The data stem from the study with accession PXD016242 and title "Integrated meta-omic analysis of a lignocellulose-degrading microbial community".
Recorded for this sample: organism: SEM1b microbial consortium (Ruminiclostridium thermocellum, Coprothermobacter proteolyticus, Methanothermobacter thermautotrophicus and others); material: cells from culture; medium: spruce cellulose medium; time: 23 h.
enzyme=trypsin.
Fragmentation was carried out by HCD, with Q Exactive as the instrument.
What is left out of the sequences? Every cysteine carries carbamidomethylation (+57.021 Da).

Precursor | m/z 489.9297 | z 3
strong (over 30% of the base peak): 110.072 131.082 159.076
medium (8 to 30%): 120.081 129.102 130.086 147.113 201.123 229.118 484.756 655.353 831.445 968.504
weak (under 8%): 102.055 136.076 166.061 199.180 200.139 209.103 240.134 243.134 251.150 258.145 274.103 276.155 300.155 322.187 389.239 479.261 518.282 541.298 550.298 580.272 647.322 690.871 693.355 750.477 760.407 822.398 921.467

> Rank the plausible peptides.
SADLIHALEQ(deam)LEK (0.99)

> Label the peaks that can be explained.
147.113 (y1); 276.155 (y2); 389.239 (y3); 518.282 (y4); 647.322 (y5); 760.407 (y6); 831.445 (y7); 968.504 (y8); 484.756 (y8(2+)); 541.298 (y9(2+)); 655.353 (y11(2+)); 690.871 (y12(2+)); 159.076 (b2); 274.103 (b3); 129.102 (y1-18); 130.086 (y1-17); 258.145 (y2-18); 131.082 (a2); 201.123 (int DL-28); 209.103 (int HA); 229.118 (int DL); 243.134 (int LE); 251.150 (int IH); 300.155 (int ADL); 322.187 (int IHA); 479.261 (int DLIH); 102.055 (E immonium); 110.072 (H immonium)

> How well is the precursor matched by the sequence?
From the calculated m/z, 489.9278, an error of +3.8 ppm follows.

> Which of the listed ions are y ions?
y1, y2, y3, y4, y5, y6, y7, y8, y9, y11 and y12.